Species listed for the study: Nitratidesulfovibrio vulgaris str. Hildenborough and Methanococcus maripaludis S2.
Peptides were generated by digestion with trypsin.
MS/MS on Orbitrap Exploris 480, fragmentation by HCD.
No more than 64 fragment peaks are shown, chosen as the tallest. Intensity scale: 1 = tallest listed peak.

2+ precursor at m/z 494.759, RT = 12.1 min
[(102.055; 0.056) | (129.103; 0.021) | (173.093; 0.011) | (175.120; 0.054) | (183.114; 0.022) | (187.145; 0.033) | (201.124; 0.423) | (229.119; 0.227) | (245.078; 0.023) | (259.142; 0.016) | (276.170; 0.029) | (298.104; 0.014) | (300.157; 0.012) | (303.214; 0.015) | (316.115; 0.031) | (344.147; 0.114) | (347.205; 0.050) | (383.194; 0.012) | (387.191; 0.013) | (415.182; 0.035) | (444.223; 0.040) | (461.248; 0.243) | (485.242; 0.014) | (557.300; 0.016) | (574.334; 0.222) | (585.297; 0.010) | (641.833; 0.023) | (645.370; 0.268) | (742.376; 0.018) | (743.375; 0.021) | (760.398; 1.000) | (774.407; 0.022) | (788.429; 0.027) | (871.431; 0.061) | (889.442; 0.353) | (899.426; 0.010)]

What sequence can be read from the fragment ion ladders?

For precursor m/z 494.759 and charge 2+: neutral mass 987.503 Da.

The y ladder begins at 19.018 (water plus a proton) and is read from the C-terminus:
y1 175.120: +156.102 = R
y2 276.170: +101.050 = T
y3 347.205: +71.035 = A
y4 461.248: +114.043 = N
y5 574.334: +113.086 = L/I
y6 645.370: +71.036 = A
y7 760.398: +115.028 = D
y8 889.442: +129.044 = E
Subtract the last y ion from the whole peptide (MH+): 99.07 = V

b-ion series, N-terminus onward, starting at 1.007 (a proton):
b2 229.119: +228.112 = a gap that fits D + L/I, or E + V, or M + P (order open)
b3 344.147: +115.028 = D
b4 415.182: +71.035 = A

The assignment is VEDALNATR, and calculation gives its mass as 987.499 Da. The mass differences alone cannot distinguish L from I.

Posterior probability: 99%
Peaks accounted for: 760.398 [y7] | 201.124 [a2] | 889.442 [y8] | 645.370 [y6] | 461.248 [y4] | 229.119 [b2] | 574.334 [y5] | 344.147 [b3] | 871.431 [y8-H2O] | 102.055 [Imm-E] | 175.120 [y1] | 347.205 [y3] | 444.223 [y4-NH3] | 415.182 [b4] | 316.115 [internal EDA] | 276.170 [y2] | 245.078 [internal ED] | 743.375 [y7-NH3] | 259.142 [y2-NH3] | 298.104 [internal EDA-H2O] | 387.191 [a4] | 300.157 [internal DAL] | 173.093 [internal AT]